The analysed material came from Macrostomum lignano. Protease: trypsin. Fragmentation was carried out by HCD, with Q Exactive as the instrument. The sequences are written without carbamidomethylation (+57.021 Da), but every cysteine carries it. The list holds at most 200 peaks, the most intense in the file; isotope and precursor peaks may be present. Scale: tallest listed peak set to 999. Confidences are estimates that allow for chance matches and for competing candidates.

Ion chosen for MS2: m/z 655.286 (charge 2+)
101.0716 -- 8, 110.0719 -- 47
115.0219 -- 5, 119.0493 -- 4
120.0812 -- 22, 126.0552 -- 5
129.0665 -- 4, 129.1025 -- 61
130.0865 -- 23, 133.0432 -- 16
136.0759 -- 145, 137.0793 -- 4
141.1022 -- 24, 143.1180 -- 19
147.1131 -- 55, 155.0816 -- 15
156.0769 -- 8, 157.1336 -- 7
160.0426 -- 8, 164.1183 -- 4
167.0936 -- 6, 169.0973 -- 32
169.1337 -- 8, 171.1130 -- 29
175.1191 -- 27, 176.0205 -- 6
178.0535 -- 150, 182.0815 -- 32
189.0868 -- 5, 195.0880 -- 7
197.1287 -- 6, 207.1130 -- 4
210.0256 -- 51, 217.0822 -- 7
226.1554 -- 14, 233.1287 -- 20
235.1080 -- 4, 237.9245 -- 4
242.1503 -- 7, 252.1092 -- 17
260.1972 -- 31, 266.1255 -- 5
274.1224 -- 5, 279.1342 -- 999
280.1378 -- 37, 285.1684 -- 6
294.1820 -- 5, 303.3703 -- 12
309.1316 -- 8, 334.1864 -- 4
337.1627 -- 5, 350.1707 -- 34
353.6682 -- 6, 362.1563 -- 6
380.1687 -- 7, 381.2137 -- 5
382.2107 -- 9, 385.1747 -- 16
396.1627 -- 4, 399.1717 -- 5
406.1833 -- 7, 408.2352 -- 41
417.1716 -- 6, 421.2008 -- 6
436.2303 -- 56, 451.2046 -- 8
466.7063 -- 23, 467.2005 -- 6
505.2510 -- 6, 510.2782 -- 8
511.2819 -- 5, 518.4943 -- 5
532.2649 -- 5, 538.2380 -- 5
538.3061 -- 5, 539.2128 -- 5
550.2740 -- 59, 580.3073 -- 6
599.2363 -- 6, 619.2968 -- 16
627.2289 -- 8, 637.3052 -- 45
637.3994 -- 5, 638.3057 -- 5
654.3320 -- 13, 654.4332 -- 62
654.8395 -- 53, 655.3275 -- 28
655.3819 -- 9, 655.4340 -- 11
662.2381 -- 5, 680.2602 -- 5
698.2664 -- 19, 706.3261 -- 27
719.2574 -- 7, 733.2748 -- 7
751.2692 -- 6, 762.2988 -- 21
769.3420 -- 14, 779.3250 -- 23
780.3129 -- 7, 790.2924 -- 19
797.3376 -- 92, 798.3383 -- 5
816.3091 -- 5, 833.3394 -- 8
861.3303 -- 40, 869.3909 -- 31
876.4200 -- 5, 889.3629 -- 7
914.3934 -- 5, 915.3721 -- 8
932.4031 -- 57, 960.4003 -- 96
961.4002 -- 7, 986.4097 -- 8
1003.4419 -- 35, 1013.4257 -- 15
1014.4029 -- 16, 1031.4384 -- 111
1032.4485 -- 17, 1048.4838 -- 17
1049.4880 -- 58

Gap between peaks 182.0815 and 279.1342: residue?
With a residue mass of 97.0528, proline (P) matches the gap of 97.0527.

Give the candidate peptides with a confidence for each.
#1 VAAGHNSCYAPY | almost certain, 99%

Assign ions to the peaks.
279.1342 is y2; 136.0759 is immonium Y; 1031.4384 is b10; 960.4003 is b9; 797.3376 is b8; 550.2740 is b6; 932.4031 is a9; 436.2303 is b5; 110.0719 is immonium H; 637.3052 is b7; 408.2352 is a5; 280.1378 is y2 iso1; 1003.4419 is a10; 350.1707 is y3; 182.0815 is y1; 169.0973 is internal AP; 171.1130 is b2; 141.1022 is internal AP-CO; 779.3250 is b8-H2O; 143.1180 is a2; 252.1092 is internal HN; 1032.4485 is b10 iso1; 133.0432 is immonium C(cam); 1014.4029 is b10-NH3; 619.2968 is b7-H2O; 1013.4257 is b10-H2O; 769.3420 is a8; 309.1316 is internal GHN; 101.0716 is internal AG-CO; 961.4002 is b9 iso1; 380.1687 is internal AGHN; 195.0880 is internal GH; 242.1503 is b3; 780.3129 is b8-NH3; 167.0936 is internal GH-CO; 532.2649 is b6-H2O; 266.1255 is internal AGH; 798.3383 is b8 iso1; 337.1627 is internal AAGH; 638.3057 is b7 iso1; 399.1717 is b8²⁺; 396.1627 is internal GHNS; 129.0665 is internal AG; 235.1080 is internal YA; 207.1130 is internal YA-CO; 137.0793 is immonium Y iso1